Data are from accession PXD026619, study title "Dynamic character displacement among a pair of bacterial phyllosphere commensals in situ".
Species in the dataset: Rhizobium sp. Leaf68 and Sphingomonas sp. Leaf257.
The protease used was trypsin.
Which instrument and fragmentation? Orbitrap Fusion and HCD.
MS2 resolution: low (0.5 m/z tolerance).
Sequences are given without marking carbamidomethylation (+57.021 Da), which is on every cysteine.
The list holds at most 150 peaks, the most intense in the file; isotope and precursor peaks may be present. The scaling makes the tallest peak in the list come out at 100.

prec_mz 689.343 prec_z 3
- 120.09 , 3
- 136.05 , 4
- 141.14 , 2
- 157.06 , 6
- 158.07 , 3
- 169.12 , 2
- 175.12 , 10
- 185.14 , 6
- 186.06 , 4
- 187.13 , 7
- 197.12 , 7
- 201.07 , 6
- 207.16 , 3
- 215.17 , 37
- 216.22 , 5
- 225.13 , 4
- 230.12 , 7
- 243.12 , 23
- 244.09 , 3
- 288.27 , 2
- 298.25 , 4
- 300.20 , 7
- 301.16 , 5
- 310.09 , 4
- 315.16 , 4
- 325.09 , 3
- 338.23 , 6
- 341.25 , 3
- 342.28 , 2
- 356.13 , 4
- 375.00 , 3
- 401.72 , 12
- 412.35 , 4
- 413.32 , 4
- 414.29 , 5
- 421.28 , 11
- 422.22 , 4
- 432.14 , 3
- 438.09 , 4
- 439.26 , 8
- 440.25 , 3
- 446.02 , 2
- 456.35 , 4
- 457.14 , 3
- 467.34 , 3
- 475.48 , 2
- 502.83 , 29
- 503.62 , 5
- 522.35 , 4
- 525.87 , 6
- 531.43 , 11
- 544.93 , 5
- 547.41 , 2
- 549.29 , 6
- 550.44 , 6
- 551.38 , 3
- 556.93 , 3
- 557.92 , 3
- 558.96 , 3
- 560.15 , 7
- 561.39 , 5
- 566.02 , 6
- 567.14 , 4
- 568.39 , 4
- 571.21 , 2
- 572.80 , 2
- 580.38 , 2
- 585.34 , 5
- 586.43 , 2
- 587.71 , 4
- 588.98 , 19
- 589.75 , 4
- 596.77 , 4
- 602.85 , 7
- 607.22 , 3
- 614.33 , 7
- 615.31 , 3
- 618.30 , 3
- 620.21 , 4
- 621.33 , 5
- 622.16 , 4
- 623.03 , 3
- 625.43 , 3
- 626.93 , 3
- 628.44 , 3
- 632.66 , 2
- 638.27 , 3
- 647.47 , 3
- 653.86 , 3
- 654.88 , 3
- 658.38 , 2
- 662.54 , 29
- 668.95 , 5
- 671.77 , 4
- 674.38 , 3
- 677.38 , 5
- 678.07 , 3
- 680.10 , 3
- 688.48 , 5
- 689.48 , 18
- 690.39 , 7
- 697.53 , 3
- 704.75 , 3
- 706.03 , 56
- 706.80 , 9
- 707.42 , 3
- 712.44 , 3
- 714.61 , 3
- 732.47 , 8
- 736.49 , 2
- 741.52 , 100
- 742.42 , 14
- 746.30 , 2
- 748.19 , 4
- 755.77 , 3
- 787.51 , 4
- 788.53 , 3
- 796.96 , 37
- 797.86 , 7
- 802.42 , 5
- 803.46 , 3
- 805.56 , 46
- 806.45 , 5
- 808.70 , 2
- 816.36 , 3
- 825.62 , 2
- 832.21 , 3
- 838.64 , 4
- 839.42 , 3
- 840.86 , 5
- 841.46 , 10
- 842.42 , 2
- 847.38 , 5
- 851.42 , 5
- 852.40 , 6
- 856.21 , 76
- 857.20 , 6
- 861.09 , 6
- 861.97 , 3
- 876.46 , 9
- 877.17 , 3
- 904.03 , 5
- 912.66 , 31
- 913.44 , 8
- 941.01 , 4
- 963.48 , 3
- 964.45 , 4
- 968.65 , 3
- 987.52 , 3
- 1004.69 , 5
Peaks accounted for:
* 175.12 = y(1) +R
* 802.42 = y(7)
* 401.72 = y(7)(2+)
* 502.83 = y(9)(2+) +SD
* 588.98 = y(11)(2+) +GD
* 662.54 = y(12)(2+) +F
* 706.03 = y(13)(2+) +S
* 741.52 = y(14)(2+) +A
* 805.56 = y(15)(2+) +Q
* 856.21 = y(16)(2+) +T
* 912.66 = y(17)(2+) +L
* 243.12 = b(2) +EL
* 356.13 = b(3) +L
* 439.26 = b(4)-H2O
* 215.17 = a(2)
* 531.43 = y(15)-H2O(3+) or b(10)(2+)
* 120.09 = imm. F
* 440.25 = b(4)-H2O isotope
* 803.46 = y(7) isotope
Assignment: ELLTQASFGDSDEASALRR - 0.99
Modifications: none; Share of listed intensity explained: 46%; Bond coverage: 10 of 18; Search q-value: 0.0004; From protein: Uncharacterized protein (N4G62_17720, A0ABU5LVV8); Location: 32-50